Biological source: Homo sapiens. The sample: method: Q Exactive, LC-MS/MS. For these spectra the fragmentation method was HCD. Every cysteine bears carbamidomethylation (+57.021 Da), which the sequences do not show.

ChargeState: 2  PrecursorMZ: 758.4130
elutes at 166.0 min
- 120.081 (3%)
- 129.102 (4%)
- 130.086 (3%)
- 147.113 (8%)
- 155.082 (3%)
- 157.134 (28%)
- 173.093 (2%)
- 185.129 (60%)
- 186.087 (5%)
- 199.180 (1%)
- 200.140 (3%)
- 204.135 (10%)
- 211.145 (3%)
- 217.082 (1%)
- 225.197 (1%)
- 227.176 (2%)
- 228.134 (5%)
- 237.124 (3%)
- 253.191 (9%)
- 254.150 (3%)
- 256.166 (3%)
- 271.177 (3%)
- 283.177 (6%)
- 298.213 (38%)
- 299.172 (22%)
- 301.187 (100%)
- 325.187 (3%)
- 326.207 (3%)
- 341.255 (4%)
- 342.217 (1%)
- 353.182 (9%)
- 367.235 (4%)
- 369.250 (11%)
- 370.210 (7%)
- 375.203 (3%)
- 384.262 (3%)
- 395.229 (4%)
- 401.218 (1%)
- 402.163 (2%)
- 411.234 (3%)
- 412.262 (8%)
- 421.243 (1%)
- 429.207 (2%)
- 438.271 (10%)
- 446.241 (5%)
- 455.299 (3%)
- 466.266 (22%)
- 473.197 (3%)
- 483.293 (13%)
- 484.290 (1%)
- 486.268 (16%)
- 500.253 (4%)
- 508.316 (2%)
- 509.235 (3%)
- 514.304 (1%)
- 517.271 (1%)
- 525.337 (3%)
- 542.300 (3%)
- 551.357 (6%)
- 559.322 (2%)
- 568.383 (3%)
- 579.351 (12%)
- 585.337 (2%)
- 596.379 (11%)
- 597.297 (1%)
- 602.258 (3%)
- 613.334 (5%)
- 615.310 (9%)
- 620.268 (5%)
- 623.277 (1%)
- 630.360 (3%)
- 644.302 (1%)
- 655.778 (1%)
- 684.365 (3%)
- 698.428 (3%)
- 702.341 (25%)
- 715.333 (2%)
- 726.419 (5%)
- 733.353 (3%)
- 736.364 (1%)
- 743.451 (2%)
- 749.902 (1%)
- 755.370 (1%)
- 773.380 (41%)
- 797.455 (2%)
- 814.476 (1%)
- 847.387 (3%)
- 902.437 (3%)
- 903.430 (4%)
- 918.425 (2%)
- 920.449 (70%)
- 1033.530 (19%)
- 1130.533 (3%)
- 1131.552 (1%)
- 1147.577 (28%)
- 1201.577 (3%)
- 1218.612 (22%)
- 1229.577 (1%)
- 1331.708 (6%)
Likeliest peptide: ALLANLFASEGQPGK
Chance of being right: 99%
Calculated monoisotopic mass: 1514.8093 Da; Precursor mass error: +1.4 ppm; Protein match: Ester hydrolase C11orf54 (C11orf54, Q9H0W9); Neutral mass: 1514.811 Da
Annotated peaks: 120.081 (imm F), 129.102 (y1-H2O), 130.086 (y1-NH3), 147.113 (y1), 155.082 (int PG), 157.134 (a2), 185.129 (b2), 186.087 (int AN), 199.180 (int LL-CO), 200.140 (int NL-CO), 204.135 (y2), 217.082 (int SE), 227.176 (int LL), 228.134 (int NL), 283.177 (y3-H2O), 298.213 (b3), 299.172 (int LAN), 301.187 (y3), 341.255 (a4), 369.250 (b4), 375.203 (int NLF), 402.163 (int SEGQ), 411.234 (y4-H2O), 446.241 (int ANLF), 455.299 (a5), 466.266 (b5-NH3), 483.293 (b5), 486.268 (y5), 517.271 (y10++), 568.383 (a6), 579.351 (b6-NH3), 596.379 (b6), 597.297 (y6-H2O), 615.310 (y6), 702.341 (y7), 726.419 (b7-NH3), 743.451 (b7), 749.902 (p-NH3++), 755.370 (y8-H2O), 773.380 (y8), 797.455 (b8-NH3), 814.476 (b8), 902.437 (y9-H2O), 903.430 (y9-NH3), 920.449 (y9), 1033.530 (y10), 1147.577 (y11), 1201.577 (y12-NH3), 1218.612 (y12), 1331.708 (y13)